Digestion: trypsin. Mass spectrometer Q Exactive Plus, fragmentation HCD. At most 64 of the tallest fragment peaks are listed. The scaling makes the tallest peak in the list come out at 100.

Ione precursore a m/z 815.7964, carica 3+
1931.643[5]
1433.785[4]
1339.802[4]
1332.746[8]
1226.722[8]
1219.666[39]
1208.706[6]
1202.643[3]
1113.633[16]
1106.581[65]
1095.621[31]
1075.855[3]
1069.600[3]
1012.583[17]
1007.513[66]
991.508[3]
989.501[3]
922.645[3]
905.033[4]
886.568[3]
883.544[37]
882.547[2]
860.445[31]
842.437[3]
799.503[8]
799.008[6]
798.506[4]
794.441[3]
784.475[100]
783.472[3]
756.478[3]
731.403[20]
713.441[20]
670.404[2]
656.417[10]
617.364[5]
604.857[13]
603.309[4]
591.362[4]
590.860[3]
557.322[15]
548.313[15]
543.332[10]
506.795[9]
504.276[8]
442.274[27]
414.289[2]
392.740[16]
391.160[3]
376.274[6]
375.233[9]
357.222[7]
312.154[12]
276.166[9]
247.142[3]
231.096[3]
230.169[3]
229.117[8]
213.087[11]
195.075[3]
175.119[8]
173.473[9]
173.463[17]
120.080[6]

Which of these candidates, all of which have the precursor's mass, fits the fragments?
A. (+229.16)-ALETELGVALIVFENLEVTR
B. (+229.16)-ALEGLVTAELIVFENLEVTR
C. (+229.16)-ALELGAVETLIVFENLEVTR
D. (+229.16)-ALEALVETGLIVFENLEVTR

(+229.16)-ALELGAVETLIVFENLEVTR, labeled C.

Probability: 99%
Peak assignments: y1 (175.119); y2 (276.166); y3 (375.233); y4 (504.276); y5 (617.364); y6 (731.403); y7 (860.445); y8 (1007.513); y9 (1106.581); y10 (1219.666); y11 (1332.746); y12 (1433.785); b2 (414.289); b3 (543.332); b4 (656.417); b5 (713.441); b6 (784.475); b7 (883.544); b8 (1012.583); b9 (1113.633); b10 (1226.722); b11 (1339.802); y3-H2O (357.222); y7-H2O (842.437); y8-H2O (989.501); y10-NH3 (1202.643); b9-H2O (1095.621); b10-H2O (1208.706); a6 (756.478); ET-H2O internal (213.087); VE internal (229.117); ET internal (231.096); VF internal (247.142); FEN internal (391.160); immonium F (120.080); cleaved tag (230.169)